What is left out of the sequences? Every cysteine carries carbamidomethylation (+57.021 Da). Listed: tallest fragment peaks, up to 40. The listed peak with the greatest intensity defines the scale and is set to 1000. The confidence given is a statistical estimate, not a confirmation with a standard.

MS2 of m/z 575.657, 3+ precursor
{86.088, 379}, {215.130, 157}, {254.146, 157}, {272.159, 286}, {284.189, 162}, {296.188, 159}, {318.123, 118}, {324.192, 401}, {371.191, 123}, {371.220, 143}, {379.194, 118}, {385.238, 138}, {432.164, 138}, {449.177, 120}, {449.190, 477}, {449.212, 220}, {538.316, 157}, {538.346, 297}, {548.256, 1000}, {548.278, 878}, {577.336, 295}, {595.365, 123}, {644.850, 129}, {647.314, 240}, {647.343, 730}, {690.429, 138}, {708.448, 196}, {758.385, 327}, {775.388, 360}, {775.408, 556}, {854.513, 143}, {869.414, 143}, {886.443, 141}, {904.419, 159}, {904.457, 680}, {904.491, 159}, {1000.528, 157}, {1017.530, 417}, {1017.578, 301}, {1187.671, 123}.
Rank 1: (pyro)-QIVLTGILEQVVNCR 0.99
Formula: C75H129N21O23S | Calculated monoisotopic mass: 1723.9291 Da | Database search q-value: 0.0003 | Species: Homo sapiens | Observed mass: 1723.949 Da | Order not fixed by the main ion series: Q1-V3, N13-R15
Labelled peaks: 449.190 (y3) | 548.256 (y4) | 647.343 (y5) | 775.388 (y6) | 904.419 (y7) | 1017.530 (y8) | 644.850 (y11++) | 324.192 (b3) | 538.316 (b5) | 595.365 (b6) | 708.448 (b7) | 318.123 (y2-NH3) | 432.164 (y3-NH3) | 758.385 (y6-NH3) | 886.443 (y7-H2O) | 577.336 (b6-H2O) | 690.429 (b7-H2O) | 296.188 (a3) | 254.146 (internal-LTG-H2O) | 272.159 (internal-LTG) | 371.191 (internal-LEQ) | 385.238 (internal-LTGI)

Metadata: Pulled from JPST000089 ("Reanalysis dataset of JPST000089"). The origin of the sample is Homo sapiens. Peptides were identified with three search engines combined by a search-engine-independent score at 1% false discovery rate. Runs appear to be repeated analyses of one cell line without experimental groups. Recorded for this sample: strain: TIG-120; material: dermal fibroblast cells. Enzyme used for proteolysis: trypsin. Which instrument? TripleTOF 5600.